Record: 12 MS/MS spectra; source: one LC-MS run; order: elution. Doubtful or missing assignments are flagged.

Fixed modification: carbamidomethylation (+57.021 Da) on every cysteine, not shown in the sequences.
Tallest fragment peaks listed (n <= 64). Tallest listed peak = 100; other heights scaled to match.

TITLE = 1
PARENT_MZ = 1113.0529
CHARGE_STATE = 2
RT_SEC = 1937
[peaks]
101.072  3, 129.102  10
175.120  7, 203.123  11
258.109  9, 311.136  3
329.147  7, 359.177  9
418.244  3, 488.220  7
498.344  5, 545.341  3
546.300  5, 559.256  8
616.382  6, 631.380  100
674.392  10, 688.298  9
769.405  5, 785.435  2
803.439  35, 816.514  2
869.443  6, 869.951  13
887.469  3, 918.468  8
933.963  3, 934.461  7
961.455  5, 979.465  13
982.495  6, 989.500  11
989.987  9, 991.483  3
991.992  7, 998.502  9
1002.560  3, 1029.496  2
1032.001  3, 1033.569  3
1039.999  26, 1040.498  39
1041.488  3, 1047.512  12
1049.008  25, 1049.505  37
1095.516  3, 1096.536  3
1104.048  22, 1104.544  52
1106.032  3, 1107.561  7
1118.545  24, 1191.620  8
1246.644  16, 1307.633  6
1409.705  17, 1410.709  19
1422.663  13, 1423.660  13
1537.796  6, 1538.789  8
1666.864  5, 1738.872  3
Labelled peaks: 101.072: immonium Q; 129.102: y1-H2O; 203.123: a2; 258.109: int(QE); 311.136: int(QEA-H2O); 329.147: int(QEA); 359.177: b3; 418.244: y3; 488.220: b4; 546.300: y4; 559.256: b5; 674.392: y5; 688.298: b6; 769.405: y12++; 785.435: y6-H2O; 803.439: y6; 869.443: y14++; 918.468: y7; 933.963: y15++; 961.455: b8-H2O; 979.465: b8; 982.495: b16++; 1029.496: y8-H2O; 1039.999: b17++; 1040.498: b17++ iso1; 1047.512: y8; 1104.048: precursor-H2O++; 1104.544: precursor-NH3++; 1107.561: b9; 1118.545: y9; 1246.644: y10; 1307.633: b11; 1409.705: y11; 1410.709: y11 iso1; 1422.663: b12; 1423.660: b12 iso1; 1537.796: y12; 1538.789: y12 iso1; 1666.864: y13
Matches:
#1 MVQEAEKYKAEDEKQRDK, probability 99%
Bonds covered: 15 of 17
Neutral mass: 2224.091 Da
Order taken from the database: M1-Q3

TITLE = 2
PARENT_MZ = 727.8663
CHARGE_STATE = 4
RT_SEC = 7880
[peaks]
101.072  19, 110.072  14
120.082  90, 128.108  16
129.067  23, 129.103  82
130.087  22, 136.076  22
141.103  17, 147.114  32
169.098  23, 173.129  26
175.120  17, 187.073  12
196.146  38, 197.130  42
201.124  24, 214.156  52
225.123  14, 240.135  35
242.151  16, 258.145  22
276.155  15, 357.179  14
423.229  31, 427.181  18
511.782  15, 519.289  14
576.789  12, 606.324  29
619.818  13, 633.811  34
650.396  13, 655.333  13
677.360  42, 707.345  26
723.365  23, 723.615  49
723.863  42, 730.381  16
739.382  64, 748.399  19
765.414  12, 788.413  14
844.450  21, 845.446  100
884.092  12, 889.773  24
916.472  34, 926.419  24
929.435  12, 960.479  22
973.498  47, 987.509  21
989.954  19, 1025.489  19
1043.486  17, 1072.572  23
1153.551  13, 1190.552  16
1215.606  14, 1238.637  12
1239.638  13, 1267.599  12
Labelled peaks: 101.072: a1; 120.082: immonium F; 129.103: y1-H2O; 130.087: y1-NH3; 141.103: int(PA-CO); 147.114: y1; 169.098: int(PA); 173.129: int(IS-CO); 201.124: int(IS); 214.156: a2; 225.123: b2-NH3; 240.135: int(PAA); 242.151: b2; 258.145: y2-H2O; 276.155: y2; 427.181: b4-NH3; 511.782: y8++; 576.789: b10-H2O++; 619.818: y10++; 633.811: b11-H2O++; 650.396: y5; 655.333: y11++; 707.345: b12-H2O++; 723.365: precursor-H2O++++; 723.615: precursor-NH3++++; 723.863: precursor-NH3++++ iso1; 730.381: y13-H2O++; 739.382: y13++; 748.399: y6-NH3; 765.414: y6; 889.773: y23+++; 926.419: b8-NH3; 1025.489: b9-NH3; 1153.551: b10-NH3; 1238.637: y10; 1239.638: y10 iso1; 1267.599: b22++
Matches:
#1 QISDVERDVQNFPAATDEKDKFVEK, probability 90%
Bonds covered: 10 of 24
Neutral mass: 2907.436 Da
Order taken from the database: Q1-I2, S3-F12, P13-A14, T16-D17, E18-K19, K21-F22

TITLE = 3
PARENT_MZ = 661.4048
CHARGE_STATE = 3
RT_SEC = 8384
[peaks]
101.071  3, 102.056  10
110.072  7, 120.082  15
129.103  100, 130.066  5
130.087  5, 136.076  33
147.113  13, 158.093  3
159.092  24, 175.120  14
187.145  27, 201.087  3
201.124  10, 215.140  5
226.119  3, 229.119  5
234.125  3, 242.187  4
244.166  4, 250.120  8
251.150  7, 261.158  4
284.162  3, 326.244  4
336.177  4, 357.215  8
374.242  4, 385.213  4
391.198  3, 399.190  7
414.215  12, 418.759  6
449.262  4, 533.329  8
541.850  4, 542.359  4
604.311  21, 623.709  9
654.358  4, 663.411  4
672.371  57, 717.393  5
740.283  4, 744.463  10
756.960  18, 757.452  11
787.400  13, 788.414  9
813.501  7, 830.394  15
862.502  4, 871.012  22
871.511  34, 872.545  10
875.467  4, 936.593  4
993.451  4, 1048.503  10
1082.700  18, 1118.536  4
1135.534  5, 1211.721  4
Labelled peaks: 102.056: immonium E; 129.103: y1-H2O; 130.087: y1-NH3; 147.113: y1; 242.187: b2; 357.215: b3; 374.242: y3; 541.850: y9++; 623.709: y16+++; 744.463: y6; 756.960: y13++; 813.501: y14++; 862.502: y15-NH3++; 871.012: y15++; 871.511: y15++ iso1; 1082.700: y9
Matches:
#1 IKDLSTIEPLKKLENLK, probability 99%
Bonds covered: 8 of 16
Neutral mass: 1981.193 Da
Order taken from the database: S5-E8, P9-K11, K12-E14, N15-L16

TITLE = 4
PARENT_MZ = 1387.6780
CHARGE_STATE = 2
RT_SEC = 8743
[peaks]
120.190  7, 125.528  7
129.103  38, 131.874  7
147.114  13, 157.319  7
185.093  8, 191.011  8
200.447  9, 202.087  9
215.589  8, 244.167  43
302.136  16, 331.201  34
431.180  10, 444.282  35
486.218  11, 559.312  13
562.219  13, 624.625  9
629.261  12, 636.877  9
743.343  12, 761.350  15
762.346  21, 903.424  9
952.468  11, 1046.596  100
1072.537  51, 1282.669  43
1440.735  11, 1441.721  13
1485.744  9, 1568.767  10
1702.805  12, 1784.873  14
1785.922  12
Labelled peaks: 129.103: y1-H2O; 147.114: y1; 185.093: int(SP); 244.167: y2; 302.136: b3; 331.201: y3; 431.180: b4; 444.282: y4; 559.312: y5; 562.219: b5; 629.261: int(PMEGVD); 743.343: b7-H2O; 761.350: b7; 1072.537: y10; 1282.669: y12; 1440.735: y14; 1702.805: b17
Matches:
#1 TAEEMKATESGAQSAPLPMEGVDISPK, probability 90%
Bonds covered: 12 of 26
Neutral mass: 2773.341 Da
Order taken from the database: T1-E3, K6-A7, T8-Q13, S14-A15, P16-L17, P18-V22

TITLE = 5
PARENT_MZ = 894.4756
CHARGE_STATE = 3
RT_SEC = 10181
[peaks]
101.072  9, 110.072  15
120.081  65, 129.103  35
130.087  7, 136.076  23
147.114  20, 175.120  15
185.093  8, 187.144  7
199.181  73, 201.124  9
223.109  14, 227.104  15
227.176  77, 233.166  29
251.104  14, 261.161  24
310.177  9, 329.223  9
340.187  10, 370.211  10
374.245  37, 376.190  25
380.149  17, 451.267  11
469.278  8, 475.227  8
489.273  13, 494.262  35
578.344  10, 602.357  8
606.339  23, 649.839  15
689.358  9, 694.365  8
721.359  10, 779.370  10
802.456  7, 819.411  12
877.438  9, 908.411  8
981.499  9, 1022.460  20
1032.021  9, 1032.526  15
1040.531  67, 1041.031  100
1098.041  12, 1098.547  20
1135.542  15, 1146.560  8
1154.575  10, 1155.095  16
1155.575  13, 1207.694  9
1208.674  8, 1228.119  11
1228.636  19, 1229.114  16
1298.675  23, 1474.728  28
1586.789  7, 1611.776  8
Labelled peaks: 110.072: immonium H; 120.081: immonium F; 129.103: y1-H2O; 130.087: y1-NH3; 136.076: immonium Y; 147.114: y1; 185.093: int(PS); 199.181: a2; 223.109: int(SY-CO); 227.104: int(PE); 227.176: b2; 233.166: int(LF-CO); 251.104: int(SY); 261.161: int(LF); 310.177: y2; 340.187: int(PEI); 370.211: int(PSGK); 374.245: b3; 376.190: int(FLD); 469.278: int(PSGKV); 489.273: int(LFLD); 494.262: y4; 602.357: b5; 606.339: int(PSGKVH); 779.370: y7; 908.411: y8; 1022.460: y9; 1032.021: y19-NH3++; 1032.526: y19-NH3++ iso1; 1040.531: y19++; 1041.031: y19++ iso1; 1098.041: y20++; 1098.547: y20++ iso1; 1135.542: y10; 1207.694: b11; 1228.119: y22++; 1474.728: y13; 1611.776: y14
Matches:
#1 ILFLDPSGKVHPEIINENGNPSYK, probability 99%
Bonds covered: 13 of 23
Neutral mass: 2680.405 Da
Order taken from the database: P6-V10, P12-I14, N18-N20, P21-S22

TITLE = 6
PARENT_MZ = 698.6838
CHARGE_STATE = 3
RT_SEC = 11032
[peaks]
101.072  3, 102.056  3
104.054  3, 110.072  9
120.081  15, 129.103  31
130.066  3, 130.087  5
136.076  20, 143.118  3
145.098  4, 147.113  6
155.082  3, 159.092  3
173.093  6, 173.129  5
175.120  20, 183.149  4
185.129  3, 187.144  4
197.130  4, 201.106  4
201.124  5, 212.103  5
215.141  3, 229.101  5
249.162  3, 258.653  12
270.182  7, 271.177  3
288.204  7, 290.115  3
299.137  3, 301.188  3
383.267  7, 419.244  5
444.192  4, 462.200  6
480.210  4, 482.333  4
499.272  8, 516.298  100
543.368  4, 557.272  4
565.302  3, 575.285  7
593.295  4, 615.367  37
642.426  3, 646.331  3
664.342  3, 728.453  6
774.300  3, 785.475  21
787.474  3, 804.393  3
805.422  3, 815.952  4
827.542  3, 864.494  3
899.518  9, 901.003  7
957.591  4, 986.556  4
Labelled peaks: 104.054: immonium M; 136.076: immonium Y; 145.098: a2; 155.082: b2-H2O; 173.093: b2; 175.120: y1; 185.129: int(IA); 197.130: int(VP); 201.106: int(PM-CO); 212.103: b3-H2O; 229.101: int(PM); 258.653: y4++; 270.182: int(GLV); 271.177: y2-NH3; 288.204: y2; 299.137: b4-H2O; 419.244: y3; 462.200: b5-H2O; 480.210: b5; 499.272: y4-NH3; 516.298: y4; 565.302: a6; 575.285: b6-H2O; 593.295: b6; 615.367: y5; 728.453: y6; 785.475: y7; 804.393: b9-H2O; 899.518: y8; 986.556: y9
Matches:
#1 ATGSYIAGTN[+0.9840]GNSNGLVPMLR, probability 85%
#2 ATGSYIAGTNGN[+0.9840]SNGLVPMLR, probability 15%
Positional isomers that this scan does not fully resolve.
Bonds covered: 12 of 20
Neutral mass: 2093.030 Da
Order taken from the database: A1-T2, G3-Y5, A7-N12

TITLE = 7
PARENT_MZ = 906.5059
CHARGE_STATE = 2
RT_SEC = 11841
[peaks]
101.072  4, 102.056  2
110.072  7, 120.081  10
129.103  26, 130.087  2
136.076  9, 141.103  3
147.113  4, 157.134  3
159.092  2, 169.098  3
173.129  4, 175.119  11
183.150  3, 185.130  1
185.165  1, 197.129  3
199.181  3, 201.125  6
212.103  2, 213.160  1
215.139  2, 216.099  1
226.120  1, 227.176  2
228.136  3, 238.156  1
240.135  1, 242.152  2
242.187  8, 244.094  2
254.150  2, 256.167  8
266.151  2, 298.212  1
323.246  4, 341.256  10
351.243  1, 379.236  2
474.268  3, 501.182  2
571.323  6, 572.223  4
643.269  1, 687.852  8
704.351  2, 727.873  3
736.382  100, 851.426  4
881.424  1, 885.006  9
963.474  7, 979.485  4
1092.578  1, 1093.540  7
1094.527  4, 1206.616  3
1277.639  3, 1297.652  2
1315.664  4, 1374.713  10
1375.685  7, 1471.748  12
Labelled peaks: 101.072: immonium Q; 120.081: immonium F; 141.103: int(PA-CO); 157.134: int(AI-CO); 169.098: int(PA); 175.119: y1; 185.130: int(AI); 197.129: int(VP); 228.136: int(IN); 242.187: b2; 266.151: int(PPA); 323.246: b3-H2O; 341.256: b3; 379.236: int(PPAI); 474.268: y4; 687.852: y12++; 704.351: y6; 727.873: y13-NH3++; 736.382: y13++; 851.426: y7; 979.485: y8; 1093.540: y9; 1206.616: y10; 1277.639: y11; 1374.713: y12; 1471.748: y13
Matches:
#1 LKVPPAINQFTQ[+0.9840]ALDR, probability 98%
Bonds covered: 11 of 15
Neutral mass: 1810.997 Da
Order taken from the database: L1-K2, T11-Q12, A13-D15

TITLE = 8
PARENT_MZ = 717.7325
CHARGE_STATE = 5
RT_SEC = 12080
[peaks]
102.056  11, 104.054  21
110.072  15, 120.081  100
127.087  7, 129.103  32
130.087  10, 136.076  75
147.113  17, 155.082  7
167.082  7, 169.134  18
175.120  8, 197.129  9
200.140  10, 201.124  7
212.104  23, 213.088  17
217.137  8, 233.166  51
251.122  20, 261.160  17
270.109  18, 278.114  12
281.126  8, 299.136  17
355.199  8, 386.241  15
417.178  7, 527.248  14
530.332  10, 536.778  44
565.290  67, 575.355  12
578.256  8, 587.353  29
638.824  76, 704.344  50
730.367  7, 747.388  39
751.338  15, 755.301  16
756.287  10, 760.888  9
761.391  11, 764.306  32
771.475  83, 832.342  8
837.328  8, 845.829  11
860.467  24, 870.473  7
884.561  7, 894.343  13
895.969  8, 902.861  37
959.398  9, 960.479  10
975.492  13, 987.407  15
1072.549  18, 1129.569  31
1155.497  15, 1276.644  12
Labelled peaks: 102.056: immonium E; 104.054: immonium M; 110.072: immonium H; 120.081: immonium F; 127.087: int(GP-CO); 129.103: y1-H2O; 130.087: y1-NH3; 136.076: immonium Y; 147.113: y1; 155.082: int(GP); 201.124: int(SL); 212.104: int(PN); 213.088: int(PD); 233.166: a2; 261.160: b2; 270.109: int(GPD); 278.114: int(YN); 281.126: int(PNS-H2O); 299.136: int(PNS); 417.178: int(FGPD); 527.248: int(PNSLD); 530.332: y5; 536.778: y10++; 565.290: y11++; 587.353: y6; 638.824: y12++; 704.344: y13++; 747.388: y7; 760.888: y14++; 761.391: y14++ iso1; 860.467: y8; 975.492: y9; 1072.549: y10; 1129.569: y11; 1276.644: y12
Matches:
#1 LFPNSLDQTDMHGDSEYNIMFGPDICGPGTKK, probability 90%
Bonds covered: 12 of 31
Neutral mass: 3583.626 Da
Order taken from the database: L1-F2, P3-N18, P28-K31

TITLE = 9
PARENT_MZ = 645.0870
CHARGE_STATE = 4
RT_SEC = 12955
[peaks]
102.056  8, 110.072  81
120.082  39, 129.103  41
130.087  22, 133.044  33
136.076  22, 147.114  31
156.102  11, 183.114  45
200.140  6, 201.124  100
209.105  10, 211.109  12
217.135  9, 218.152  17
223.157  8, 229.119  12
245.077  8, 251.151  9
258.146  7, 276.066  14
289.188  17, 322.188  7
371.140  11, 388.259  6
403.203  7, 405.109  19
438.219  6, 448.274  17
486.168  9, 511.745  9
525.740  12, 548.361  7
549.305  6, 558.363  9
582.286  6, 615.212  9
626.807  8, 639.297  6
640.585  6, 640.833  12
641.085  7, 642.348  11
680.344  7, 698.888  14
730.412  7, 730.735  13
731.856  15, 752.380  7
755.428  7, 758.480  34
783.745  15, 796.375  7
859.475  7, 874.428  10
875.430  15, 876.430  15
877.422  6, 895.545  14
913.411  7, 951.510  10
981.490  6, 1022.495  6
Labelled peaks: 102.056: a1; 110.072: immonium H; 129.103: y1-H2O; 130.087: y1-NH3; 133.044: immonium C(cam); 147.114: y1; 200.140: y2-H2O; 201.124: a2; 209.105: int(AH); 211.109: b2-H2O; 218.152: y2; 223.157: int(HL-CO); 229.119: b2; 245.077: int(DE); 251.151: int(HL); 258.146: int(ISG); 276.066: int(CD); 289.188: y3; 322.188: int(AHL); 371.140: b3-H2O; 388.259: y4; 405.109: int(CDE); 448.274: y9++; 486.168: b4-H2O; 525.740: b9-H2O++; 549.305: y11++; 558.363: y6; 582.286: b10-H2O++; 615.212: b5-H2O; 640.585: precursor-H2O++++; 640.833: precursor-NH3++++; 641.085: precursor-NH3++++ iso1; 642.348: y13++; 698.888: y14++; 731.856: b13-H2O++; 755.428: y15++; 758.480: y8; 783.745: y22+++; 859.475: y17++; 895.545: y9; 913.411: b8-H2O
Matches:
#1 EVCDEVKAHLLADMAHISGLVAAK, probability 99%
Bonds covered: 13 of 23
Neutral mass: 2576.319 Da
Order taken from the database: E1-V2, C3-K7, A8-H9, A12-D13, M14-A15, I17-S18, G19-L20

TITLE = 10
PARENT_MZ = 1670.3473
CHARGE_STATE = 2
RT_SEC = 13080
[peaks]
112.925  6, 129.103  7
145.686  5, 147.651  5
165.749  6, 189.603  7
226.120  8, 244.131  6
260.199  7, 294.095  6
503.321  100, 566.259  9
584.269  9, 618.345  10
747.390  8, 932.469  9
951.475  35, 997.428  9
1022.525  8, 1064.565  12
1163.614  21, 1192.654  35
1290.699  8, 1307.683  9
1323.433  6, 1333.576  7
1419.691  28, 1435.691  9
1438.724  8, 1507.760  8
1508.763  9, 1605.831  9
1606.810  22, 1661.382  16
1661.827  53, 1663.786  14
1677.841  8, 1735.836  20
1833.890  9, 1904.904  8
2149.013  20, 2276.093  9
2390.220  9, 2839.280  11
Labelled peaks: 129.103: y1-H2O; 244.131: int(DK); 260.199: y2; 503.321: y5; 566.259: b6-H2O; 584.269: b6; 618.345: y6; 747.390: y7; 951.475: y9; 997.428: b10-H2O; 1064.565: y10; 1192.654: y11; 1307.683: y12; 1435.691: b14; 1507.760: y29++; 1605.831: b16; 1661.827: precursor-NH3++; 1904.904: b19; 2276.093: b22
Matches:
#1 [-17.0265]-QTIGNSCGTIGLIHAVANNQDKLGFEDGSVLK, probability 90%
Bonds covered: 13 of 31
Neutral mass: 3338.680 Da
Order taken from the database: Q1-I3, G4-S6, C7-H14, A15-V16, A17-N19, G24-F25, G28-V30, L31-K32

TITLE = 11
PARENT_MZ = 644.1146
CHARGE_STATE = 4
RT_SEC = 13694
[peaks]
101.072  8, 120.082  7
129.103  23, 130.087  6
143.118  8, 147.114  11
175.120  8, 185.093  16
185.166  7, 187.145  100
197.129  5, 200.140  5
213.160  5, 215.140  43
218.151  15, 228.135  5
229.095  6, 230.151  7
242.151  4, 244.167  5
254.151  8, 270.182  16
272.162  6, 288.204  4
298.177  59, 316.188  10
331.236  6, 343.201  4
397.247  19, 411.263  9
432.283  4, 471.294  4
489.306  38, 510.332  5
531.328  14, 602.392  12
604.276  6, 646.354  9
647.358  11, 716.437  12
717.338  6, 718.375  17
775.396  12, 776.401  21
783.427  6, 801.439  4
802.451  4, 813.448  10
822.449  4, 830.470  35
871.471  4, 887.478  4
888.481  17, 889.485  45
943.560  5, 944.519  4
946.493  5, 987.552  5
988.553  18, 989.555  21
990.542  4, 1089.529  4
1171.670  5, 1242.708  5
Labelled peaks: 129.103: y1-H2O; 130.087: y1-NH3; 147.114: y1; 185.166: int(LV-CO); 187.145: a2; 197.129: b2-H2O; 200.140: y2-H2O; 213.160: int(LV); 215.140: b2; 218.151: y2; 228.135: int(IN); 229.095: int(NN); 230.151: int(TK); 254.151: int(TGI-H2O); 272.162: int(TGI); 298.177: b3-H2O; 316.188: b3; 331.236: y3; 343.201: int(GTIA); 411.263: b4-H2O; 432.283: y4; 471.294: y5-H2O; 489.306: y5; 510.332: b5-H2O; 602.392: y6; 716.437: y7; 783.427: b8-H2O; 801.439: b8; 813.448: y8-NH3; 830.470: y8; 943.560: y9; 1171.670: y11; 1242.708: y12
Matches:
#1 TLTLVDTGIGMTKADLINNLGTIAK, probability 50%
#2 TLTIVDTGIGMTKADLINNLGTIAK, probability 50%
I/L variants: identical fragment masses.
Neutral mass: 2572.429 Da

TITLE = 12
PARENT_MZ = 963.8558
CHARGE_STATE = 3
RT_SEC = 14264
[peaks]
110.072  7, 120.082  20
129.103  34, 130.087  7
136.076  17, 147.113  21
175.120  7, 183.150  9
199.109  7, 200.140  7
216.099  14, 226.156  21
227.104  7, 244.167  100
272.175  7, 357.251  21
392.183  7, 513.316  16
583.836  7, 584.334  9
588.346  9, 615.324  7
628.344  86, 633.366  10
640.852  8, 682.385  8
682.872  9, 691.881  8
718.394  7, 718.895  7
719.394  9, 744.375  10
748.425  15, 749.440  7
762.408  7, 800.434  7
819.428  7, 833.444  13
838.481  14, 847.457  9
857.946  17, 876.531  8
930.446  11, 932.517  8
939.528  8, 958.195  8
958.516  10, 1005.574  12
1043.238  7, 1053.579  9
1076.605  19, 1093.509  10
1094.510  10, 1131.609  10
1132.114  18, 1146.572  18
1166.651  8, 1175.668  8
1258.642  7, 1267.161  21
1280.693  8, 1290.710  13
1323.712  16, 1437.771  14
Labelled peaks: 120.082: immonium F; 129.103: y1-H2O; 130.087: y1-NH3; 136.076: immonium Y; 147.113: y1; 216.099: int(TN); 226.156: y2-H2O; 244.167: y2; 357.251: y3; 392.183: int(YLD); 513.316: b4; 583.836: b10++; 584.334: b10++ iso1; 588.346: y10++; 628.344: b5; 640.852: b11++; 682.872: b12-NH3++; 718.394: b13-NH3++; 718.895: b13-NH3++ iso1; 719.394: y12++; 748.425: y6; 800.434: b14++; 838.481: b7; 857.946: b15++; 876.531: y7; 939.528: b8; 1005.574: y8; 1053.579: b9; 1076.605: y9; 1131.609: y20++; 1132.114: y20++ iso1; 1166.651: b10; 1175.668: y10; 1258.642: b22-NH3++; 1267.161: b22++; 1280.693: b11; 1290.710: y11; 1323.712: b23++; 1437.771: y12
Matches:
#1 LRKDDPLTNLNTAFDVAEKYLDIPK, probability 99%
Bonds covered: 17 of 24
Neutral mass: 2888.546 Da
Order taken from the database: L1-D4, P6-L7, T12-A13, Y20-D22

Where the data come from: Sample from Homo sapiens. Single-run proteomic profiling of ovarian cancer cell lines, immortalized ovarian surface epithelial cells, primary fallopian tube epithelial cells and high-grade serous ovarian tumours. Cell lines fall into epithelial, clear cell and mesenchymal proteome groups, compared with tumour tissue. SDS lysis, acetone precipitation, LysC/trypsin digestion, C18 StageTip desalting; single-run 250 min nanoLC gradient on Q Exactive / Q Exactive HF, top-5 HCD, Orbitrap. The sample: material: cell line; strain: IOSE397. Digestion enzyme: trypsin. Precursor fragmentation: HCD.